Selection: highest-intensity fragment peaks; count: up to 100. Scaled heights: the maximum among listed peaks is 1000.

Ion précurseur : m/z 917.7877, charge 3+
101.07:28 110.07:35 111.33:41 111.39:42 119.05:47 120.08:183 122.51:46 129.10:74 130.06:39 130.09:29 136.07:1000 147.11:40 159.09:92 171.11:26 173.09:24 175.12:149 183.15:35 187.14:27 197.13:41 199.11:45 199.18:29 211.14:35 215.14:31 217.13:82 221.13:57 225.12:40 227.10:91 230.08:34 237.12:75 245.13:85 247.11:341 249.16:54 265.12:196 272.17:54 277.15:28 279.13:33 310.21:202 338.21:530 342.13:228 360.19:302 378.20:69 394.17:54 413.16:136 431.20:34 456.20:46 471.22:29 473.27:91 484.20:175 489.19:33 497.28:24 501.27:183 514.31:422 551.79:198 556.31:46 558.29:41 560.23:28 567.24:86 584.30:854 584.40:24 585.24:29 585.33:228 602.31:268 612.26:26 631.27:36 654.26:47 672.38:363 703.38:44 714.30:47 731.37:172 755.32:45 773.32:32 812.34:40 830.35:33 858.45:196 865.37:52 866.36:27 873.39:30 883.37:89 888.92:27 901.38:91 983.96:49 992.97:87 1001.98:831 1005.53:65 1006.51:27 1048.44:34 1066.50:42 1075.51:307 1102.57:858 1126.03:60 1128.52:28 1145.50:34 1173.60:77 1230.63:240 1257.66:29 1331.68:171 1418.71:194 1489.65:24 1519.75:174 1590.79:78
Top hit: [Gln->pyro-Glu]-QLIYTFPEDAATSTGAPFWSAPK[GG]R - 99%
PTMs: cyclisation to pyroglutamate on the N-terminus and a diglycine remnant of ubiquitin on K23
Error: +2.6 ppm
Matched intensity: 82%
Bonds covered: 17 of 23
Precursor neutral mass: 2750.341 Da
Annotated peaks: 175.12 y1 +R, 514.31 y3 +PK[GG], 672.38 y5 +SA, 858.45 y6 +W, 1005.53 y7 +F, 1102.57 y8 +P, 551.79 y8^2+, 1173.60 y9 +A, 1230.63 y10 +G, 1331.68 y11 +T, 1418.71 y12 +S, 1519.75 y13 +T, 1590.79 y14 +A, 1001.98 y18^2+, 1075.51 y19^2+ +F, 1126.03 y20^2+ +T, 225.12 b2 +[Gln->pyro-Glu]-QL, 338.21 b3 +I, 501.27 b4 +Y, 602.31 b5 +T, 497.28 y3-NH3, 992.97 y18-H2O^2+, 1066.50 y19-H2O^2+, 584.30 b5-H2O, 731.37 b6-H2O, 197.13 a2, 310.21 a3, 473.27 a4, 173.09 internal AT, 199.11 internal PE-CO, 217.13 internal FP-CO, 227.10 internal PE, 237.12 internal YT-CO, 245.13 internal FP, 247.11 internal YT-H2O, 249.16 internal IY-CO, 265.12 internal YT, 277.15 internal IY, 342.13 internal PED, 360.19 internal IYT-H2O, 378.20 internal IYT, 413.16 internal PEDA, 431.20 internal PFW, 484.20 internal PEDAA, 489.19 internal FPED, 101.07 imm(Q), 120.08 imm(F), 136.07 imm(Y), 159.09 imm(W)

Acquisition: Taxonomy: Arabidopsis thaliana. The sample: material: seedling; treatment: dexamethasone (DEX); dose: 10 uM; time: 6 h; medium: Murashige and Skoog medium; extract: ubiquitin remnant (K-ε-GG) peptide immunoprecipitation. The digestion used trypsin. The spectra come from Q Exactive Plus, and fragmentation was by HCD.